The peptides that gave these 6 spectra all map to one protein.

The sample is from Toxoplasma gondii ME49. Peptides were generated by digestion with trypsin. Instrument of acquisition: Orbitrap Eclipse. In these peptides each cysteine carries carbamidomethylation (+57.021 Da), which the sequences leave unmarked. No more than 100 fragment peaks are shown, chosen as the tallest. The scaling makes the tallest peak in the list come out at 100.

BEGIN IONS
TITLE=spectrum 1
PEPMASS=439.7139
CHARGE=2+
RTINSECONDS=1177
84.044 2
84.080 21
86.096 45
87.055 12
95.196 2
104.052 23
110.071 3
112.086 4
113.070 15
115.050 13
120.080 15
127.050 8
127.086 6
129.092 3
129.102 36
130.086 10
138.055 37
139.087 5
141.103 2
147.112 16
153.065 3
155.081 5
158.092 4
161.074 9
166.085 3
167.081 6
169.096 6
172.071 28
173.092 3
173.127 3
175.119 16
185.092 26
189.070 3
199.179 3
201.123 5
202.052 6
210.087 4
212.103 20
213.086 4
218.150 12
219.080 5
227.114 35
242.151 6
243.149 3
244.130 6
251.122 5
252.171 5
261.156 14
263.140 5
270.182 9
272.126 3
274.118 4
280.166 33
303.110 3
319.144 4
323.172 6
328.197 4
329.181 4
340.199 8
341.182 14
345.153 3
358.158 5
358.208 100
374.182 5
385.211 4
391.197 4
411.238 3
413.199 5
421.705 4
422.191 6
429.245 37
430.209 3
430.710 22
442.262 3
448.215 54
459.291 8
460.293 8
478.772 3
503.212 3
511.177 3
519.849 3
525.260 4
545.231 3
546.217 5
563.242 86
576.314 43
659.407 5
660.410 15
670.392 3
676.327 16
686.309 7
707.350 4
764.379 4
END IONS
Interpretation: GGGMFAPNK
Probability: 99%
Competing matches: n/a
Fragment assignments: K-17 immonium (84.080) | a2 (87.055) | M immonium (104.052) | b2 (115.050) | F immonium (120.080) | y1-18 (129.102) | y1-17 (130.086) | y1 (147.112) | b3 (172.071) | y2-17 (244.130) | y2 (261.156) | b4 (303.110) | y3-18 (340.199) | y3-17 (341.182) | y3 (358.208) | y7-17^2 (374.182) | y4-18 (411.238) | y4 (429.245) | int(FAPN) (430.209) | prec-18^2 (430.710) | b6-18 (503.212) | y5 (576.314) | y6 (707.350) | y7 (764.379)

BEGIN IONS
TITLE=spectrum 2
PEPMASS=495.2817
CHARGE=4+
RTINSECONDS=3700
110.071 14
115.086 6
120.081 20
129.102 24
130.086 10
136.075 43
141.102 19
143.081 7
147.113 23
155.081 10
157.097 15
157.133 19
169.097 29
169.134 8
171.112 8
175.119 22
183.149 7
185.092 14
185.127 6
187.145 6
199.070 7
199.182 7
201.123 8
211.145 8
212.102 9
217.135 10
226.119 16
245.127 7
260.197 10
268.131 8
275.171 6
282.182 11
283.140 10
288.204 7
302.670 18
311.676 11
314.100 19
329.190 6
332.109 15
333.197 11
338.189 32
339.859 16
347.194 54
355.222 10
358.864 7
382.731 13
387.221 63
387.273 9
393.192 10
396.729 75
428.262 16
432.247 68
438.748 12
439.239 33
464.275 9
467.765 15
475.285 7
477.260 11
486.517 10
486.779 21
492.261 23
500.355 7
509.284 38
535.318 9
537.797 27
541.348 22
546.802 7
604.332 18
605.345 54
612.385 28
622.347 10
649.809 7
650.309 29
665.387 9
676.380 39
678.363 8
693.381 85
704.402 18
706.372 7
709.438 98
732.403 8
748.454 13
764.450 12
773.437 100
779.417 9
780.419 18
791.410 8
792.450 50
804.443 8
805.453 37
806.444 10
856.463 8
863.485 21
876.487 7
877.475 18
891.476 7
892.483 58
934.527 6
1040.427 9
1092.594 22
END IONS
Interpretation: RHAVASAVAATGLPALVM[Oxidation]AR
Probability: 99%
Competing matches: n/a
Fragment assignments: H immonium (110.071) | int(AA-28) (115.086) | int(PA-28) (141.102) | int(AA) (143.081) | int(AL-28) (157.133) | int(PA) (169.097) | int(AV) (171.112) | y1 (175.119) | int(LP-28) (183.149) | int(AL) (185.127) | int(LP) (211.145) | int(LPA) (282.182) | b6-18^2 (302.670) | b6^2 (311.676) | b7-18^2 (338.189) | b7^2 (347.194) | y7-64^2 (355.222) | y7^2 (387.221) | y3 (393.192) | b8^2 (396.729) | y4-64 (428.262) | b9^2 (432.247) | b4 (464.275) | b10^2 (467.765) | y4 (492.261) | b11-18^2 (509.284) | b5 (535.318) | b12-18^2 (537.797) | y5-64 (541.348) | b12^2 (546.802) | b6-18 (604.332) | y5 (605.345) | y6-64 (612.385) | b6 (622.347) | a7 (665.387) | y6 (676.380) | b7 (693.381) | y7-64 (709.438) | a8 (764.450) | y7 (773.437) | b8 (792.450) | b9 (863.485) | b10 (934.527) | b12 (1092.594)

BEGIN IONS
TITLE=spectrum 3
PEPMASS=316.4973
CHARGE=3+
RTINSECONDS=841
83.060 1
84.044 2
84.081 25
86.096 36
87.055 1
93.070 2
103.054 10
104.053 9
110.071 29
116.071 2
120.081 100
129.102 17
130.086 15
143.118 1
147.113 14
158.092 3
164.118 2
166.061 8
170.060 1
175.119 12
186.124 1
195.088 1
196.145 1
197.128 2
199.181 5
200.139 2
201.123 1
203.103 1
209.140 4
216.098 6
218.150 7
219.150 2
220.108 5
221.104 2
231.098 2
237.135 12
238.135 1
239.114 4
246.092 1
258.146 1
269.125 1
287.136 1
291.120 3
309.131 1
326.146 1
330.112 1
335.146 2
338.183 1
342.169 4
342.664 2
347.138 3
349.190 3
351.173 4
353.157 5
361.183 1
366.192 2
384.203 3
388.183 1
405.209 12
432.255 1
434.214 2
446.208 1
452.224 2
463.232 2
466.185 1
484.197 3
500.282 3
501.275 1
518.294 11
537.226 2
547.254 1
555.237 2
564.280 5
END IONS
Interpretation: FVHTNMAK
Probability: 99%
Competing matches: n/a
Fragment assignments: K-17 immonium (84.081) | N immonium (87.055) | M immonium (104.053) | H immonium (110.071) | F immonium (120.081) | y1-18 (129.102) | y1-17 (130.086) | y1 (147.113) | y2-18 (200.139) | y2-17 (201.123) | int(VH-28) (209.140) | int(TN) (216.098) | y2 (218.150) | a2 (219.150) | int(HT-18) (221.104) | int(VH) (237.135) | int(HT) (239.114) | int(NM) (246.092) | int(HTN-18) (335.146) | int(VHT) (338.183) | y6-18^2 (342.169) | int(TNM) (347.138) | y3 (349.190) | y6^2 (351.173) | int(HTN) (353.157) | b3-18 (366.192) | b3 (384.203) | y4-17 (446.208) | int(VHTN) (452.224) | y4 (463.232) | int(HTNM) (484.197) | y5-17 (547.254) | y5 (564.280)

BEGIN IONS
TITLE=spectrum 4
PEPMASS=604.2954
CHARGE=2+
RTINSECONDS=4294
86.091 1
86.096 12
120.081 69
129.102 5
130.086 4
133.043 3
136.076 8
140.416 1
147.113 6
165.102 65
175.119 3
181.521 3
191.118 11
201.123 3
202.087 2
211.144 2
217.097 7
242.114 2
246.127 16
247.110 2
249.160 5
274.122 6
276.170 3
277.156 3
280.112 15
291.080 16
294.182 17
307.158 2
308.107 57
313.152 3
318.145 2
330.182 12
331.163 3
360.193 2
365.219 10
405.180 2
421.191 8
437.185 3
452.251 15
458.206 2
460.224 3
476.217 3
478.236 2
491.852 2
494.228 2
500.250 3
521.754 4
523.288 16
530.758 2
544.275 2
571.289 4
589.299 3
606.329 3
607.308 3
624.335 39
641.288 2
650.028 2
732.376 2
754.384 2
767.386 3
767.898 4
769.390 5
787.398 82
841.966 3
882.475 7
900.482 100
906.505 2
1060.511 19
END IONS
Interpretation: FCLYTASAFK
Probability: 99%
Competing matches: n/a
Fragment assignments: L/I immonium (86.096) | F immonium (120.081) | y1-18 (129.102) | y1-17 (130.086) | C(cam) immonium (133.043) | Y immonium (136.076) | y1 (147.113) | int(CL-28) (246.127) | int(CL) (274.122) | y2-18 (276.170) | y2-17 (277.156) | a2 (280.112) | y2 (294.182) | b2 (308.107) | int(TASA) (331.163) | y3 (365.219) | b3 (421.191) | int(CLY) (437.185) | y4 (452.251) | y9-18^2 (521.754) | y5 (523.288) | y9^2 (530.758) | y6-18 (606.329) | y6-17 (607.308) | y6 (624.335) | y7-18 (769.390) | y7 (787.398) | y8-18 (882.475) | y8 (900.482) | y9 (1060.511)

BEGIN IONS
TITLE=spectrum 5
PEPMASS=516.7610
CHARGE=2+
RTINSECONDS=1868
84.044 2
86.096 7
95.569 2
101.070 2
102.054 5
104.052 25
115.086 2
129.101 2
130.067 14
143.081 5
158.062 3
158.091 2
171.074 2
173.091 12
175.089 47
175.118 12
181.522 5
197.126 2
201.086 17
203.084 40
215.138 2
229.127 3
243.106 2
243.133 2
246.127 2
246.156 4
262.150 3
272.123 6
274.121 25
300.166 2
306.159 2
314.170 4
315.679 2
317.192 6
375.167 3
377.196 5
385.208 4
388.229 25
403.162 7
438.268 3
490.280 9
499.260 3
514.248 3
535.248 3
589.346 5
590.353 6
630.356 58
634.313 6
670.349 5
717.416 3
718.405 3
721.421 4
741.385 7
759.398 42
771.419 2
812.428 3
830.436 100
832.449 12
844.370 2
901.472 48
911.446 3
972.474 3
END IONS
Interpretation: MAAELEAAAR
Probability: 99%
Competing matches: n/a
Fragment assignments: E-18 immonium (84.044) | L/I immonium (86.096) | E immonium (102.054) | M immonium (104.052) | int(AA-28) (115.086) | int(AA) (143.081) | y1-17 (158.091) | int(AE-28) (173.091) | a2 (175.089) | y1 (175.118) | int(AE) (201.086) | b2 (203.084) | int(EL-28) (215.138) | y2-17 (229.127) | int(EL) (243.133) | a3 (246.127) | y2 (246.156) | int(AAE) (272.123) | b3 (274.121) | y3-17 (300.166) | int(AEL) (314.170) | y6^2 (315.679) | y3 (317.192) | a4 (375.167) | int(AAEL) (385.208) | y4 (388.229) | b4 (403.162) | y5-18 (499.260) | y6 (630.356) | y7-18 (741.385) | y7 (759.398) | y8-18 (812.428) | y8 (830.436) | y9 (901.472)

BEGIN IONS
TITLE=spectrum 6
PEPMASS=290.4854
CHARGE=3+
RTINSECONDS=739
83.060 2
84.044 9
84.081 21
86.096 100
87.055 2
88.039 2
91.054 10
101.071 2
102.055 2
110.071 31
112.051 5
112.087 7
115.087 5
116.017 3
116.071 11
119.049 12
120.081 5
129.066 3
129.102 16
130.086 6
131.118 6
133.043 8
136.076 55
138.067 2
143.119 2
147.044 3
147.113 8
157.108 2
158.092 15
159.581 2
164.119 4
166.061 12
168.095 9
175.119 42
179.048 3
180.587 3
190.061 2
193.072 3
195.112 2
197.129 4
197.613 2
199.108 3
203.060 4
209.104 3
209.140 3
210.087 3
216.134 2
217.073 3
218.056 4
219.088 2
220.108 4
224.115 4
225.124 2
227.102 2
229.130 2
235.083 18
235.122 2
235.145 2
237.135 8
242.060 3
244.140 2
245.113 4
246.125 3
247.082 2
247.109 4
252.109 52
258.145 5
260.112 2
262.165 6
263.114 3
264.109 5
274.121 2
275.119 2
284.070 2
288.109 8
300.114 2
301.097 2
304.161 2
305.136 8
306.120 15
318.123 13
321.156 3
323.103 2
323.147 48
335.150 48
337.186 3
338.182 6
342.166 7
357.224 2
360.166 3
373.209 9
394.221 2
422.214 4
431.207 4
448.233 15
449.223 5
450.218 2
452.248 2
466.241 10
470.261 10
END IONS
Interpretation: NHAVLCR
Probability: 98%
Competing matches: n/a
Fragment assignments: L/I immonium (86.096) | a1 (87.055) | H immonium (110.071) | R-17 immonium (112.087) | C(cam) immonium (133.043) | y1-18 (157.108) | y1-17 (158.092) | y1 (175.119) | int(HA) (209.104) | a2 (224.115) | b2-17 (235.083) | int(LC-28) (246.125) | b2 (252.109) | int(LC) (274.121) | b3-18 (305.136) | b3-17 (306.120) | y2-17 (318.123) | b3 (323.147) | y2 (335.150) | a4 (394.221) | b4 (422.214) | y3-17 (431.207) | y3 (448.233)

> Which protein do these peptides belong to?
Ribosomal protein RPL4 (RPL4, S8ESF3).

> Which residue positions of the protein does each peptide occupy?
FVHTNMAK (71-78), GGGMFAPNK (130-138), RHAVASAVAATGLPALVMAR (153-172), FCLYTASAFK (282-291), NHAVLCR (357-363), MAAELEAAAR (422-431).

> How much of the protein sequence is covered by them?
64 out of 448 residues (14%).